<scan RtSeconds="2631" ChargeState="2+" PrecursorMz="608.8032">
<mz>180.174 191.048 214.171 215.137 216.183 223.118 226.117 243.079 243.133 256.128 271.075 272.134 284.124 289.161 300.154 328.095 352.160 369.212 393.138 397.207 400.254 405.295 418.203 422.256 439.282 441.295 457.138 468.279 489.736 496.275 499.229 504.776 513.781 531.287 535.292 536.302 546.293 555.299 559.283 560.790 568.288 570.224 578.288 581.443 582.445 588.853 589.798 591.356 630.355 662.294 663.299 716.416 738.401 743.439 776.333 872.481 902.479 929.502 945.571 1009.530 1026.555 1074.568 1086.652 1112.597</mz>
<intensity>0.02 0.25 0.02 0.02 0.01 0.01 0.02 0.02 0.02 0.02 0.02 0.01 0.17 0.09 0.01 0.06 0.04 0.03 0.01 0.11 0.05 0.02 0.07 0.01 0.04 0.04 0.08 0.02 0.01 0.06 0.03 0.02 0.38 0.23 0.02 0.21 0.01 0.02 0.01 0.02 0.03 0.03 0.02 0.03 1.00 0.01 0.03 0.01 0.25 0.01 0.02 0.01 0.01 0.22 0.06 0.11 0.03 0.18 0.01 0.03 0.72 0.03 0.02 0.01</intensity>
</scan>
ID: [Carbamyl]-M[Oxidation]PGELVLENR
Confidence: very strong, 99%
Matched intensity: 57%
Species: Homo sapiens
Measured neutral mass: 1215.592 Da
Stretches of unproven order: N9-R10
Assigned peaks:
m/z 191.048: b1+
m/z 215.137: internal-EL-CO
m/z 243.133: internal-EL
m/z 272.134: y2-NH3+
m/z 284.124: internal-PGE
m/z 289.161: y2+
m/z 300.154: internal-GEL
m/z 397.207: internal-PGEL
m/z 418.203: y3+
m/z 496.275: internal-PGELV
m/z 504.776: y9-H2O++
m/z 513.781: y9++
m/z 531.287: y4+
m/z 630.355: y5+
m/z 743.439: y6+
m/z 872.481: y7+
m/z 929.502: y8+
m/z 1009.530: y9-NH3+
m/z 1026.555: y9+

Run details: This sample is of Homo sapiens origin. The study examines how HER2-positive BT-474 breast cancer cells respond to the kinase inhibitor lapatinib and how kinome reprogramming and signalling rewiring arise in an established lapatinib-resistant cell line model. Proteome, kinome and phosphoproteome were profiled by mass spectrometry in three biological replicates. The sample: strain: BT-474; material: cultured breast cancer cells; extract: full proteome, hydrophilic strong anion exchange fractionation; fraction: 9. Proteins were cut into peptides with trypsin. Tandem mass spectra were obtained by HCD.